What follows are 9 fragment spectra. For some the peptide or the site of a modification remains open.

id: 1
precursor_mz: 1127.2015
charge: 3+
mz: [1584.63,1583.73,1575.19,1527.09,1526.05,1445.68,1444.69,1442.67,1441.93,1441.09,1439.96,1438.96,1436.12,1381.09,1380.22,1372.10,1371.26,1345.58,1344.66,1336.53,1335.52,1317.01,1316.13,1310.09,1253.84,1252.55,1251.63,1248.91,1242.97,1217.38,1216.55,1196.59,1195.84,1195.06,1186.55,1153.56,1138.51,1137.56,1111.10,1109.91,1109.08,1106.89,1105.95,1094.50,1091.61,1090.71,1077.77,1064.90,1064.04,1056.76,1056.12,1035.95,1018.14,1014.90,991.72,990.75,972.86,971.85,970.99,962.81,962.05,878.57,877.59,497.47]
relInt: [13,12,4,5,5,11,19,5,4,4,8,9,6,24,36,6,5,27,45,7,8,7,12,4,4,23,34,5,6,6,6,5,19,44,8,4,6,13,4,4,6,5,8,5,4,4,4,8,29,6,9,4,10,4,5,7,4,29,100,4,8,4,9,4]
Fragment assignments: 497.47 -> y4 | 1014.90 -> y8 | 1248.91 -> y10 | 970.99 -> y17²⁺ | 1035.95 -> y18²⁺ | 1064.04 -> y19²⁺ | 1137.56 -> y20²⁺ | 1195.06 -> y21²⁺ | 1251.63 -> y22²⁺ | 1316.13 -> y23²⁺ | 1344.66 -> y24²⁺ | 1380.22 -> y25²⁺ | 1444.69 -> y26²⁺ | 1018.14 -> y27³⁺ | 1583.73 -> y28²⁺ | 877.59 -> b8 | 990.75 -> b9 | 1105.95 -> b10 | 1438.96 -> b13 | 878.57 -> b8 13C | 991.72 -> b9 13C | 1106.89 -> b10 13C | 1439.96 -> b13 13C
Best match: VLDYEAGEIDFGEPGTN(+0.98)GQHSFYQLIHQGR with an M+1 precursor (0.35)

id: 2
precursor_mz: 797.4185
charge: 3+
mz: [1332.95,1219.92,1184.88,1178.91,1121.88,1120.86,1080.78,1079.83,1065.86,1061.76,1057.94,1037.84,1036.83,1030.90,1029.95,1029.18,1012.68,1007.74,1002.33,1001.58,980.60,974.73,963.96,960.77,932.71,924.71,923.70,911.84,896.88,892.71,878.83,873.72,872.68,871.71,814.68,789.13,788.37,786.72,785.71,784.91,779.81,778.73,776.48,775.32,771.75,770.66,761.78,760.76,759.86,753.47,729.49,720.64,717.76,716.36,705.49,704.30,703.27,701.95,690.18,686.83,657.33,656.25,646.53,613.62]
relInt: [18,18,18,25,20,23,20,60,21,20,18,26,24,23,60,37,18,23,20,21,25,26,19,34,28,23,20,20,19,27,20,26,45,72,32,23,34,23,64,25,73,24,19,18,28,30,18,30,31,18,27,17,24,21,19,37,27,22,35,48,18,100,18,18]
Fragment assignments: 717.76 -> y7 | 814.68 -> y8 | 871.71 -> y9 | 656.25 -> y14²⁺ | 729.49 -> y15²⁺ | 932.71 -> b11 | 759.86 -> b17²⁺ | 788.37 -> b18²⁺ | 1029.18 -> b23²⁺ | 1061.76 -> b12-H2O | 779.81 -> b18-H2O²⁺ | 1079.83 -> y23²⁺ or b12 | 872.68 -> y9 13C
Best match: SGSGGSITATLFPGDGIGPEIAASVK with an M+1 precursor (0.60)

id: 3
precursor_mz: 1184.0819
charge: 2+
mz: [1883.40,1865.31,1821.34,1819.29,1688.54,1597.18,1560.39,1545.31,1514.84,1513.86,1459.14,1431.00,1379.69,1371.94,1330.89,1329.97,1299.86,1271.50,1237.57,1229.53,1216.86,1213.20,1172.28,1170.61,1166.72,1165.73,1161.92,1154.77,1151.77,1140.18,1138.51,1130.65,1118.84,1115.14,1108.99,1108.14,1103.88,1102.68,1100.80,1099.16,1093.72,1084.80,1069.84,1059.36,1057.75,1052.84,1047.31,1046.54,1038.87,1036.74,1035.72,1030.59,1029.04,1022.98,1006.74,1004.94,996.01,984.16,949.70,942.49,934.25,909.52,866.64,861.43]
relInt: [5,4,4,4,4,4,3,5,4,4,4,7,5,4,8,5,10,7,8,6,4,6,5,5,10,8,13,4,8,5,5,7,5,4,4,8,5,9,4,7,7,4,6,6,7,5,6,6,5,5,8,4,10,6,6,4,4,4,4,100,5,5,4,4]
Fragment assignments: no assignments
Best match: no reliable match

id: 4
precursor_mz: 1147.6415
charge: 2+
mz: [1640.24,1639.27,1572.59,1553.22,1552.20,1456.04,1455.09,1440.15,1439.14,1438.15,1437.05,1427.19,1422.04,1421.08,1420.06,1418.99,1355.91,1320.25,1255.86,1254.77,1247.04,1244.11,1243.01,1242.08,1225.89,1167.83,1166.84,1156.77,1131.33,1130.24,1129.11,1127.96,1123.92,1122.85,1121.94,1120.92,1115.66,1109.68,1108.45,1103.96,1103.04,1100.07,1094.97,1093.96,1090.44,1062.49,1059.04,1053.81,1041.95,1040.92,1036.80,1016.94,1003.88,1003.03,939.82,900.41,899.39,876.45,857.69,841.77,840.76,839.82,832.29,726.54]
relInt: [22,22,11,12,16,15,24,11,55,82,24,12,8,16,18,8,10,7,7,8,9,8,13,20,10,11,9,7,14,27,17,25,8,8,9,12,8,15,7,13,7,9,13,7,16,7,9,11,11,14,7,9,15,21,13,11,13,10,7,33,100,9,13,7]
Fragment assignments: 840.76 -> y8 | 939.82 -> y9 | 1040.92 -> y10 | 1127.96 -> y11 | 1242.08 -> y12 | 1438.15 -> y14 | 1552.20 -> y15 | 1639.27 -> y16 | 857.69 -> b8 | 1053.81 -> b10 | 1167.83 -> b11 | 1355.91 -> b13 | 1455.09 -> b14 | 1420.06 -> y14-H2O | 726.54 -> b7-NH3 | 839.82 -> b8-H2O | 1036.80 -> b10-NH3 | 1437.05 -> b14-H2O | 841.77 -> y8 13C | 1041.95 -> y10 13C | 1129.11 -> y11 13C | 1243.01 -> y12 13C | 1439.14 -> y14 13C | 1456.04 -> b14 13C | 1553.22 -> y15 13C | 1640.24 -> y16 13C
Best match: ALINMISNPVNSTVPIAAEVLK (0.90)
Cleavages seen: 8 of 21
Order not shown by the fragments: A1-I6, P9-V10, P15-K22

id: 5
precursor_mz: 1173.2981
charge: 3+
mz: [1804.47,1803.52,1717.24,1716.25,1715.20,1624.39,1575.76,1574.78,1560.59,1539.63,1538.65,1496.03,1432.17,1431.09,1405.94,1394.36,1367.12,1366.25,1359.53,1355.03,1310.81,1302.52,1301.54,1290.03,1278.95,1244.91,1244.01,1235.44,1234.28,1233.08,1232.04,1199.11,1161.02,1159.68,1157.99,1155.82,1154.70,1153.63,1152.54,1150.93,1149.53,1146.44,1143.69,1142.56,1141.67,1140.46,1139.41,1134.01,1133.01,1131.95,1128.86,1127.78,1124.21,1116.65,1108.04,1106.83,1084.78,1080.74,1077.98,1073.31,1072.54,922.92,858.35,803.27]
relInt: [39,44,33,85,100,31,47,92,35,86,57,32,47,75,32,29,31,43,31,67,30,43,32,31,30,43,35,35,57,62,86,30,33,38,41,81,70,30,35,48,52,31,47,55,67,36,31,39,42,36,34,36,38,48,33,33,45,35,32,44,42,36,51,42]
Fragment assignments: 1072.54 -> y10 | 1149.53 -> y34³⁺ | 1405.94 -> b14 | 803.27 -> b17²⁺
Best match: AILLADMAHISGLVAAGVVPSPFDVADVVTTTTHK with an M+1 precursor (0.55)

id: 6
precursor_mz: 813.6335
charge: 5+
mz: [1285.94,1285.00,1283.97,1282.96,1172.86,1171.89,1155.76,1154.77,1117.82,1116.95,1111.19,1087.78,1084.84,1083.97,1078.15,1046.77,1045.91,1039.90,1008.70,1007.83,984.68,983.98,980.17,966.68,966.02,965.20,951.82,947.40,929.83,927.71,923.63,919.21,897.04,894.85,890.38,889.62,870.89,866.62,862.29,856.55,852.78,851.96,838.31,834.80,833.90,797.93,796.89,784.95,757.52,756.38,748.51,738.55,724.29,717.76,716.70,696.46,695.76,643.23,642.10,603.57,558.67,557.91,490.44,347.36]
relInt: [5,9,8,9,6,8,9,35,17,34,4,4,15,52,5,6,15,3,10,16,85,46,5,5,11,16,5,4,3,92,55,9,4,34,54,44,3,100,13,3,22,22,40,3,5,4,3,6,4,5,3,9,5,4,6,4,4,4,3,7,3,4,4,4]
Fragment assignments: no assignments
Best match: no confident match

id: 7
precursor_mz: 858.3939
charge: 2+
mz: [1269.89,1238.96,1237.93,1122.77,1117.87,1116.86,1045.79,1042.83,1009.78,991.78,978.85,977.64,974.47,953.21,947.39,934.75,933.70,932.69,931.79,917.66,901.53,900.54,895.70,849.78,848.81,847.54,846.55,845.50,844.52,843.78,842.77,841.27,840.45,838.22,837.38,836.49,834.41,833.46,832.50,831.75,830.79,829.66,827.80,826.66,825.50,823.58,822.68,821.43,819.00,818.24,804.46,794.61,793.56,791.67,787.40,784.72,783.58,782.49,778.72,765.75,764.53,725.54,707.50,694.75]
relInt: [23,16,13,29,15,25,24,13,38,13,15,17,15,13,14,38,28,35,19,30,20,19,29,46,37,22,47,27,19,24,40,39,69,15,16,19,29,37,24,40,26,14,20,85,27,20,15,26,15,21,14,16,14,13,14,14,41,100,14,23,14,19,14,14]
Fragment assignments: 725.54 -> y7 | 782.49 -> y8 | 895.70 -> y9 | 1009.78 -> y10 | 1122.77 -> y11 | 707.50 -> b6 | 821.43 -> b7 | 934.75 -> b8 | 804.46 -> b7-NH3 | 793.56 -> a7 | 849.78 -> precursor-H2O²⁺ | 783.58 -> y8 13C
Best match: GEMLM(+31.99)LNIGSM(+15.99)STGAR (0.20); else GEM(+31.99)LMLNIGSM(+15.99)STGAR (0.15)
The fragments leave the site open.

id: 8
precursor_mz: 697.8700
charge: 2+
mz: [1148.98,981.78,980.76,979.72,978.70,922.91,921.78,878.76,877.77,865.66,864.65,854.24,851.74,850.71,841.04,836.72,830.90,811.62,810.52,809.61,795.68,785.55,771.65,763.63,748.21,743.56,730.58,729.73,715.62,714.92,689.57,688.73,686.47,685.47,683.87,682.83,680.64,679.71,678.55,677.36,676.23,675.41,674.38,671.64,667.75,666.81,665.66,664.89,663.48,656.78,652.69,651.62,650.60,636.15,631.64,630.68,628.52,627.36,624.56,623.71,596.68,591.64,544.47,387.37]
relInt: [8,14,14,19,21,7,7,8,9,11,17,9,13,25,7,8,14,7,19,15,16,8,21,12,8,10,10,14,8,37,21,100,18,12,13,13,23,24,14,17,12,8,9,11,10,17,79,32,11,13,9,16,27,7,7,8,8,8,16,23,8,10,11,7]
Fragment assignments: 650.60 -> y6 | 763.63 -> y7 | 864.65 -> y8 | 978.70 -> y9 | 623.71 -> y12²⁺ | 743.56 -> b7 | 387.37 -> a4 | 865.66 -> y8 13C
Best match: FPGINTLGLSM(+15.99)AR with an M+2 precursor (0.95)
Cleavages seen: 5 of 12
Order not shown by the fragments: P2-I4, G8-R13

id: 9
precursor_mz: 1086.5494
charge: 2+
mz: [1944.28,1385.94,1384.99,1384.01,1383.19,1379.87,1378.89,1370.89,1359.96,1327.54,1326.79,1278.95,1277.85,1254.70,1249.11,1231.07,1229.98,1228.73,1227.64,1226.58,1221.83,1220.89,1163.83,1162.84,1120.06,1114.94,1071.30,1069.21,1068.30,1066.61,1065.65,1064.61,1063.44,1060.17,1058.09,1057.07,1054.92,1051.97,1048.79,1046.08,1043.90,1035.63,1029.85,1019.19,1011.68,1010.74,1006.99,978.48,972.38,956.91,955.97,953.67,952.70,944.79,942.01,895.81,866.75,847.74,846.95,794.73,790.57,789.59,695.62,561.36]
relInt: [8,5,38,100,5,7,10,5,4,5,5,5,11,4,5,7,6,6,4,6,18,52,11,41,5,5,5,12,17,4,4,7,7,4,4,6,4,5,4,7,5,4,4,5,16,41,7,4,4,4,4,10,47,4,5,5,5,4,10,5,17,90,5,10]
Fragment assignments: 789.59 -> y8 | 952.70 -> y9 | 1162.84 -> y11 | 1277.85 -> y12 | 1378.89 -> y13 | 695.62 -> b8 | 794.73 -> b9 | 895.81 -> b10 | 1010.74 -> b11 | 1220.89 -> b13 | 1384.01 -> b14 | 1944.28 -> b20 | 790.57 -> y8 13C | 953.67 -> y9 13C | 1011.68 -> b11 13C | 1163.83 -> y11 13C | 1221.83 -> b13 13C | 1278.95 -> y12 13C | 1379.87 -> y13 13C | 1384.99 -> b14 13C
Best match: IAGGPLGEVTDPIYPGGSFDPL (0.90)
Cleavages seen: 7 of 21
Order not shown by the fragments: I1-E8, P12-I13, P15-D20, P21-L22

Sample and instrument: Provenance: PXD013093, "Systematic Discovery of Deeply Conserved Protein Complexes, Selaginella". The analysed material came from Selaginella moellendorffii. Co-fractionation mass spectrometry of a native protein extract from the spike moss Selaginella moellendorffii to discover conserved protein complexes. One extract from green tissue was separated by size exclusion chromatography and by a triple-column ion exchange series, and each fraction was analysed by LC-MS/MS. The peptides result from digestion with trypsin. Run on Orbitrap Fusion Lumos. The fragment scans are low resolution (about ±0.5 m/z).